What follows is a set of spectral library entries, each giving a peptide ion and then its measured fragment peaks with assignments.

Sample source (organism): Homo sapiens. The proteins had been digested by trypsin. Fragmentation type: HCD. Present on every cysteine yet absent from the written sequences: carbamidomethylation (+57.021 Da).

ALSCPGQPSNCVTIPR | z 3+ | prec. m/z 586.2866
110.0721	134	?
115.0873	29	?
116.0714	57	?
120.0814	138	?
129.1028	175	?
132.0775	39	?
133.0435	230	imm. C(cam)
136.0761	324	?
139.0506	29	?
145.0974	49	?
147.1132	167	?
155.0820	106	int PG
157.0977	173	int PS-CO
157.1341	532	a2
158.0929	54	y1-NH3
169.1344	61	?
171.0770	41	?
172.1084	147	?
173.0930	28	?
175.1195	251	y1
185.0925	57	int PS
185.1291	398	b2
187.1083	34	?
187.1444	46	int TI-CO
189.0870	37	?
197.1289	28	int TI-H2O
201.1242	50	int LS
207.1133	29	?
213.0333	30	?
215.1389	37	int TI
217.1362	39	?
221.1288	42	?
229.1197	28	?
230.0589	31	int SC-H2O
232.1142	36	?
233.1318	42	?
242.1506	34	?
243.1346	30	?
244.1652	42	a3
248.0704	152	int SC
249.1232	32	?
255.1451	321	y2-NH3
267.1158	29	?
271.1767	52	?
272.1730	720	y2
273.0300	45	?
274.0122	100	?
275.0818	34	int NC
281.1253	54	int PSN-H2O
283.1411	635	int PGQ
284.0084	105	?
289.1873	44	?
299.1361	104	int PSN
306.9911	134	?
316.1614	58	?
323.1736	28	?
354.1754	46	?
368.1570	32	?
371.1389	42	?
374.1493	53	int NCV
380.5301	28	?
385.2573	135	y3
386.1917	31	?
414.1811	101	b4-H2O
431.1753	37	?
432.1924	101	b4
443.1729	94	int CPGQ
454.9796	49	?
455.9749	30	?
459.1675	45	int PSNC
466.2782	173	?
467.2733	33	?
486.3051	999	y4
496.9918	53	?
512.1887	36	?
530.2059	35	?
530.5673	31	?
541.3298	54	?
557.3558	52	?
568.3433	34	y5-NH3
581.2692	47	int PGQPSN
583.2319	60	?
603.3008	48	?
606.2996	37	y11-NH3(2+)
630.3579	42	?
696.3069	55	?
714.3269	173	b7
727.3475	47	?
741.2911	41	?
745.4037	281	y6
859.4495	315	y7
929.4720	103	?
942.1129	33	?
946.4733	196	y8
951.4528	35	?
1025.5297	59	y9-H2O
1026.5035	107	y9-NH3
1043.5352	389	y9
1430.9191	37	?
1431.2837	36	?
Assignment confidence: very strong

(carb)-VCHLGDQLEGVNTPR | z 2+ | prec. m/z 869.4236
110.0662	50	?
110.0722	571	imm. H
117.3591	54	?
120.0813	67	?
128.7490	53	?
129.1026	114	?
130.0873	60	?
133.0435	513	imm. C(cam)
133.0862	143	?
147.1129	110	?
151.8557	60	?
183.5660	63	?
201.1241	69	?
213.1224	68	?
235.1082	351	?
260.1974	109	?
263.1043	130	?
263.9569	81	?
272.1734	120	y2
298.0962	140	int CH
303.1119	120	b2
373.2165	114	y3
379.1725	97	?
397.1656	191	?
412.1766	111	a3
423.1359	151	?
439.5557	94	?
440.1706	524	b3
451.9696	96	?
464.9592	100	?
496.9874	115	?
553.2582	326	b4
643.3594	267	y6
673.7037	87	?
678.9336	146	?
740.3825	115	?
853.4716	126	?
885.4669	104	y8
939.6713	110	?
1013.5334	147	y9
1055.0303	131	?
1095.5533	121	?
1100.5259	171	?
1128.5558	134	y10
1185.5902	999	y11
1298.6664	424	y12
1299.6499	178	?
1315.6156	166	?
1505.7695	124	?
1619.6217	132	?
Assignment confidence: very strong